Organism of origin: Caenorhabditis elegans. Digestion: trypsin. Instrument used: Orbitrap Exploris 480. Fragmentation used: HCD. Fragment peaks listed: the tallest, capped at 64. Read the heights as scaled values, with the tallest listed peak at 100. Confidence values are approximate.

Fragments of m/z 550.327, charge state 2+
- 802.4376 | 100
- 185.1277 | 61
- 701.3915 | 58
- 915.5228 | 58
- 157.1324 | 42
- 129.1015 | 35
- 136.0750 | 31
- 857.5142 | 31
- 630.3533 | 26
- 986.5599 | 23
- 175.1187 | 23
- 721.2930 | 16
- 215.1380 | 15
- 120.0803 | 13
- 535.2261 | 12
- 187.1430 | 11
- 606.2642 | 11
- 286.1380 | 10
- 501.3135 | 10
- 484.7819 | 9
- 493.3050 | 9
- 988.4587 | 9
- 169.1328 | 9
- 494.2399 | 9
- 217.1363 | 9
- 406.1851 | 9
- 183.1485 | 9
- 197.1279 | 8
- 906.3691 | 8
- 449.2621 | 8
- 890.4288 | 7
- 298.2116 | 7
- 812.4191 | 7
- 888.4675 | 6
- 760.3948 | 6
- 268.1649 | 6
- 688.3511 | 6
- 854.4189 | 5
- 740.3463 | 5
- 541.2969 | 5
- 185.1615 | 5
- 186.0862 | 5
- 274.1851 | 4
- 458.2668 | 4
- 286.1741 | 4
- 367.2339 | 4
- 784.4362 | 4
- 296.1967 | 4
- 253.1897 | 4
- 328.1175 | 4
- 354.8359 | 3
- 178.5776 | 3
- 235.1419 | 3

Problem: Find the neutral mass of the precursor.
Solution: M = (m/z − 1.00728) × 2 = 1098.639 Da.

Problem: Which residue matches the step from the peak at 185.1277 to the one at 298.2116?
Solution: It works out to 113.0839, which fits leucine or isoleucine (L/I) (residue mass 113.0841).

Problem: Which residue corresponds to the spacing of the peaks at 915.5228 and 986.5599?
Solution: That is a gap of 71.0371, so it matches alanine (A) (residue mass 71.0371).

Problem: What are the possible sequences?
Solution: LALTAENIVR
Conf.: almost certain, 99%
Other possibilities: nothing close

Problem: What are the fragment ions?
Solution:
* 175.12 = y1
* 274.19 = y2
* 501.31 = y4
* 630.35 = y5
* 701.39 = y6
* 802.44 = y7
* 915.52 = y8
* 458.27 = y8 2+
* 986.56 = y9
* 185.13 = b2
* 298.21 = b3
* 784.44 = y7-H2O
* 449.26 = y8-H2O 2+
* 484.78 = y9-H2O 2+
* 157.13 = a2
* 187.14 = internal LT-CO
* 197.13 = internal LT-H2O
* 215.14 = internal LT
* 268.16 = internal ALT-H2O
* 286.17 = internal ALT

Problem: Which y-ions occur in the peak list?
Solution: y1, y2, y4, y5, y6, y7, y8 and y9.

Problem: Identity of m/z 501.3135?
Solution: What appears at m/z 501.3135 is y4, namely the last 4 residues (NIVR), charge 1+.

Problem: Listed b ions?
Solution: b2 and b3.

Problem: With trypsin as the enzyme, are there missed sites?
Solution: Count: 0.